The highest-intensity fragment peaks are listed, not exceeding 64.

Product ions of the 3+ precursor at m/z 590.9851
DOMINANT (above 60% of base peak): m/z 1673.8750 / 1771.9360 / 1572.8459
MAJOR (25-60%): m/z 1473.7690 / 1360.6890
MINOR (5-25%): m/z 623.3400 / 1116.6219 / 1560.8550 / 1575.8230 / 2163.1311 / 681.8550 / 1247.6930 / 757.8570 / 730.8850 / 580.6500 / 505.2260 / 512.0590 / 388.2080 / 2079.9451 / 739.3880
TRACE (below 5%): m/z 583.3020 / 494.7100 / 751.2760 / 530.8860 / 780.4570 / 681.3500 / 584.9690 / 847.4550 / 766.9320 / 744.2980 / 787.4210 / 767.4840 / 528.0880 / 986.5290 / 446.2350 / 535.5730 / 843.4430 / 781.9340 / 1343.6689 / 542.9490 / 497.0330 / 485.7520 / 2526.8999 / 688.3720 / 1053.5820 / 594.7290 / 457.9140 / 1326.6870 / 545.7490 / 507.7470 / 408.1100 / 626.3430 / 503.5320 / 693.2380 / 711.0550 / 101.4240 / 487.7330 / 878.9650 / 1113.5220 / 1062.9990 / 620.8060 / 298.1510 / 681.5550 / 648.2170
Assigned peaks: 847.46 -> y7, 1116.62 -> y9, 623.34 -> y10(2+), 1360.69 -> y11, 1473.77 -> y12, 1572.85 -> y13, 1673.88 -> y14, 986.53 -> y8-NH3, 1343.67 -> y11-NH3
Peptide: PTVIDEIRNGPYRQL - fairly confident
Molecular formula: C78H127N23O24
Monoisotopic mass: 1769.9424 Da
Matched intensity: 47%
Backbone bonds with an ion: 7 of 14
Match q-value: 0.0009
Source protein: Tubulin alpha-4A chain (Tuba4a, P68368)
Protein's organism: Mus musculus
Stretches of unproven order: I7-R8, N9-L15

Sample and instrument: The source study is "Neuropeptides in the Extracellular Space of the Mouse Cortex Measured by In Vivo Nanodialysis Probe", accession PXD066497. Sample source (organism): Mus musculus. Neuropeptides in the extracellular space of mouse primary somatosensory cortex were sampled in vivo with a membrane-free silicon nanodialysis probe and analysed by LC-MS (DDA-PASEF discovery, PRM-PASEF targeted). Somatosensory cortex tissue extracts were analysed by DDA to build a spectral library and to compare peptides with local mRNA expression. The samples were not digested with a protease. The instrument used was timsTOF Pro.